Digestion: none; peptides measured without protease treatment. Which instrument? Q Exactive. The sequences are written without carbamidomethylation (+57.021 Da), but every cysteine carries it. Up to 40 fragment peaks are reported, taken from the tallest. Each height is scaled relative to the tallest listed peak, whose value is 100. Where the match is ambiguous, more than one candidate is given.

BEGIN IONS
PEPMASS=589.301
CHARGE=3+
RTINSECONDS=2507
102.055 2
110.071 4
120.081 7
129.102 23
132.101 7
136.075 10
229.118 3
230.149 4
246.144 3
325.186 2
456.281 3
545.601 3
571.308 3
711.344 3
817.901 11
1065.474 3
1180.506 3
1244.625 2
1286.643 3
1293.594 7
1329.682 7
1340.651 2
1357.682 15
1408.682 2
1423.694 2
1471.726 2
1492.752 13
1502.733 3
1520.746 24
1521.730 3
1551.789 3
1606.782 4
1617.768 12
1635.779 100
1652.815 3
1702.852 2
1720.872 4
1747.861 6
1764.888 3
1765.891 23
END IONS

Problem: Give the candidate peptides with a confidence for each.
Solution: (+42.01)-ATKIDKEACRAAYNL
Match confidence: 0.99

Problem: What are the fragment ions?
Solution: 102.055 (imm. E), 132.101 (y(1)+), 136.075 (imm. Y), 229.118 (y(2)-NH3+), 246.144 (y(2)+), 325.186 (b(3)-H2O+), 456.281 (b(4)+), 571.308 (b(5)+), 817.901 (b(14)++), 1286.643 (b(11)+), 1293.594 (y(11)-NH3+), 1329.682 (a(12)+), 1340.651 (b(12)-NH3+), 1357.682 (b(12)+), 1423.694 (y(12)+), 1492.752 (a(13)+), 1502.733 (b(13)-H2O+), 1520.746 (b(13)+), 1551.789 (y(13)+), 1617.768 (b(14)-NH3+), 1765.891 (parent+)